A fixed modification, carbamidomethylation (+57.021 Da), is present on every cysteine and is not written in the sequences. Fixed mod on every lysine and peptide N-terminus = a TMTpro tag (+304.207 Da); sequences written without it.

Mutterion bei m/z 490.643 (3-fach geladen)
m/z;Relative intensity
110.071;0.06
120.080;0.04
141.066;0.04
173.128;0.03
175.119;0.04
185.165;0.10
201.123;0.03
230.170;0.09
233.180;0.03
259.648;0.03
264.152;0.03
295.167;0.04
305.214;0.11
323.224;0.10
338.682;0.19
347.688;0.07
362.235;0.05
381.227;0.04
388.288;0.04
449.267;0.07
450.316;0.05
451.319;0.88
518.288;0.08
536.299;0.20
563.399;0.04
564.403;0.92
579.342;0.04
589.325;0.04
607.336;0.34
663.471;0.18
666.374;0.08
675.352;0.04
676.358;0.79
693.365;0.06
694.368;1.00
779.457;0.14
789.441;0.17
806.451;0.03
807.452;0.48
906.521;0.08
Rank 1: GSSASLVLK (confident, 99%)
Modified residues: only the fixed ones
Chemical formula: C53[13C]14H118N12[15N]4O19
Share of listed intensity explained: 83%
Bonds covered: 8 of 8
Source protein: Solute carrier family 25 member 3 (SLC25A3, Q00325)
Neutral mass: 1468.907 Da
Stretches of unproven order: none
Ions assigned: 451.32 (y(1)); 564.40 (y(2)); 663.47 (y(3)); 362.24 (b(1)); 449.27 (b(2)); 536.30 (b(3)); 607.34 (b(4)); 694.37 (b(5)); 807.45 (b(6)); 906.52 (b(7)); 518.29 (b(3)-H2O); 589.33 (b(4)-H2O); 676.36 (b(5)-H2O); 789.44 (b(6)-H2O); 579.34 (a(4)); 666.37 (a(5)); 779.46 (a(6)); 173.13 (internal-SL-CO); 201.12 (internal-SL); 305.21 (tag ion)

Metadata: The sample comes from Homo sapiens. Digestion: trypsin. How were the spectra acquired? On Orbitrap Exploris 480, using HCD.